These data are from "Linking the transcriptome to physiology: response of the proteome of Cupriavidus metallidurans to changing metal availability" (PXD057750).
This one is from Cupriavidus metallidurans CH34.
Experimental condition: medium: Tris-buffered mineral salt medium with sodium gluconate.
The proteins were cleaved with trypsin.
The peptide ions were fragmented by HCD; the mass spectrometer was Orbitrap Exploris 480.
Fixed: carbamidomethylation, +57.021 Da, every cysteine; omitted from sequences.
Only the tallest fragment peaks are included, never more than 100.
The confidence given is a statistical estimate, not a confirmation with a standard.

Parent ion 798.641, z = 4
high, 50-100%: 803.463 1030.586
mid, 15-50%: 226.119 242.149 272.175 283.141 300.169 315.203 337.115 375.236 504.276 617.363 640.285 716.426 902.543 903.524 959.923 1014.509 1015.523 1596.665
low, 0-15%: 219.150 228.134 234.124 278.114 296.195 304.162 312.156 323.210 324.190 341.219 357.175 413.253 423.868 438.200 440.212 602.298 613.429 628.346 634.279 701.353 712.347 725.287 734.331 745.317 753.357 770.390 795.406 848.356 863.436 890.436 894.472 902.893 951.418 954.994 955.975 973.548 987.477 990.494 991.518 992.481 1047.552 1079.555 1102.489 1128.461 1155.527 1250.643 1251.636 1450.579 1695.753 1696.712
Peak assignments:
mz,ion
226.119,int. PQ
228.134,int. GAV
242.149,b2
283.141,int. PQG
323.210,b3-H2O
324.190,b3-NH3
341.219,b3
375.236,y3
504.276,y4
617.363,y5
628.346,y12++
716.426,y6
803.463,y7
902.543,y8
902.893,b15-NH3++
959.923,b16-H2O++
973.548,y9
991.518,y18-H2O++
1030.586,y10
Shortlist:
1. QIVFSSFDMHLHTDYDPQGAVSVLELSR (high)
PTMs: none | Chemical formula: C142H215N37O45S | Bond coverage: 11 of 27 | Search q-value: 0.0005 | Source protein: oligopeptidase A (prlC, Q1LP49) | Residues: 561-588 | Measured neutral mass: 3190.535 Da | Stretches of unproven order: Q1-I2, F4-D16, P17-Q18, L26-R28